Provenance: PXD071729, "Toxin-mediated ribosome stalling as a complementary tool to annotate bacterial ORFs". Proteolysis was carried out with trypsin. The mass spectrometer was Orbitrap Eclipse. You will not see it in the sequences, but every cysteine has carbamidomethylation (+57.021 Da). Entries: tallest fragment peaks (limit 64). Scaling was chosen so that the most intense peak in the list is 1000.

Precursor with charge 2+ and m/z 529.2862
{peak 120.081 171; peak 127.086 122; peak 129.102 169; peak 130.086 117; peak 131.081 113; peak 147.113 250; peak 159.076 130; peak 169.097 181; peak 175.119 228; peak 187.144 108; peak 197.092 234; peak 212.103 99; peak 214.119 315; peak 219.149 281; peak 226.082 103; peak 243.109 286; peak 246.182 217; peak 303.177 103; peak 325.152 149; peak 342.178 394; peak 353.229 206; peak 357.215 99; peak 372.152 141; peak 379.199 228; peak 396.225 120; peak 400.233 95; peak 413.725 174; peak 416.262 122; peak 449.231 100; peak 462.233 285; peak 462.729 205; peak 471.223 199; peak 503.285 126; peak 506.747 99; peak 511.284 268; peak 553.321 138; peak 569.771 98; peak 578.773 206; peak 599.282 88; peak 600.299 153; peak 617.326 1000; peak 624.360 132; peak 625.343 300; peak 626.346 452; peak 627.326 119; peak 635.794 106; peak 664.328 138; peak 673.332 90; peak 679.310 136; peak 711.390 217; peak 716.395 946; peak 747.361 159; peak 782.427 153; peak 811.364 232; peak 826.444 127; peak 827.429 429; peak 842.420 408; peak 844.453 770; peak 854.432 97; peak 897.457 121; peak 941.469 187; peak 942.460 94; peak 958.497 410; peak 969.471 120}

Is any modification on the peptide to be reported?
Nope.

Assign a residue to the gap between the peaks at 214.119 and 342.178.
Between the peaks lies a gap of 128.059, matching glutamine (Q), for which the residue mass is 128.059.

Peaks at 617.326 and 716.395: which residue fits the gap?
The distance between the peaks is 99.069, which fits the residue mass of valine (V), 99.068.

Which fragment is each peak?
{"147.113": "y1", "246.182": "y2", "503.285": "y4", "617.326": "y5", "716.395": "y6", "844.453": "y7", "958.497": "y8", "214.119": "b2", "342.178": "b3", "129.102": "y1-H2O", "130.086": "y1-NH3", "357.215": "y3-H2O", "600.299": "y5-NH3", "826.444": "y7-H2O", "827.429": "y7-NH3", "413.725": "y7-H2O²⁺", "941.469": "y8-NH3", "197.092": "b2-NH3", "325.152": "b3-NH3", "243.109": "int NQ", "372.152": "int NQE", "471.223": "int VNQE"}

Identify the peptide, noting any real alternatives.
VNQVNQEVK (prob. 0.99)
Likely co-fragmented peptide: ASASNGSDDASAHIQR/3 at m/z 529.58, with b2 159.076, y1 175.119, y2 303.177, y3 416.262, y4 553.321, y5 624.360, y6 711.390, y7 782.427, y8 897.457